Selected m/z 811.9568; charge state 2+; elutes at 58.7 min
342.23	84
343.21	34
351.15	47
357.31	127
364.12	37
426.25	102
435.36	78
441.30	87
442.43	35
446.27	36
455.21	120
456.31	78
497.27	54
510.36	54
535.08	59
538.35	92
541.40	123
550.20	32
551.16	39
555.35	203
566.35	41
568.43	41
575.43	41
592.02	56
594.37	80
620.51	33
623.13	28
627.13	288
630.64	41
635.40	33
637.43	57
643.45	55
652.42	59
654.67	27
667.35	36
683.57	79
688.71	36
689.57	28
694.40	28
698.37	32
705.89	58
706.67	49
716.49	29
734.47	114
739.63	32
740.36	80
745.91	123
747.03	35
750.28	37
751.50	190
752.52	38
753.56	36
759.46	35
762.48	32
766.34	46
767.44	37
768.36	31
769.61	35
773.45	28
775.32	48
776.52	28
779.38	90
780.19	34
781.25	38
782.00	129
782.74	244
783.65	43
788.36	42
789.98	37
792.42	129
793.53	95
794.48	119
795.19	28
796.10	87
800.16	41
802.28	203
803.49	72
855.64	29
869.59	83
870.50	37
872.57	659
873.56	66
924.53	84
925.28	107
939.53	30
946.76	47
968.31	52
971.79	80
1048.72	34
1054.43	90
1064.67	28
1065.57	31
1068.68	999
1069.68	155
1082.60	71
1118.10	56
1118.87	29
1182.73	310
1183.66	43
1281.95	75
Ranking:
1. VLEVNPVPSLEGIEK: 99%
Modified residues: none
Calculated mass: 1621.8927 Da
Precursor mass error: +3.9 ppm
Intensity explained: 39%
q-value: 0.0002
Residues the ladder does not order: V1-E3, P8-L10, G12-K15
Fragment ions: 446.27 is y4 | 575.43 is y5 | 872.57 is y8 | 1068.68 is y10 | 1182.73 is y11 | 342.23 is b3 | 441.30 is b4 | 555.35 is b5 | 652.42 is b6 | 751.50 is b7 | 1048.72 is b10 | 538.35 is b5-NH3 | 635.40 is b6-NH3 | 734.47 is b7-NH3 | 442.43 is b4 iso1 | 752.52 is b7 iso1 | 873.56 is y8 iso1 | 1069.68 is y10 iso1 | 1183.66 is y11 iso1

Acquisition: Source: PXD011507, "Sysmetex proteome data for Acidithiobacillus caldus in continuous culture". The biological material was derived from Acidithiobacillus caldus. Sample conditions: strain: DSM 8584; genome: GCF_000175575.2; setting: axenic continuous culture, 38 °C; medium: Mackintosh basal salt medium with 5 mM potassium tetrathionate, pH 2.0. Protein digestion was performed with trypsin. Peptides were fragmented with CID and the spectra were recorded on LTQ Orbitrap Elite. Expect fragment mass errors of up to 0.5 m/z.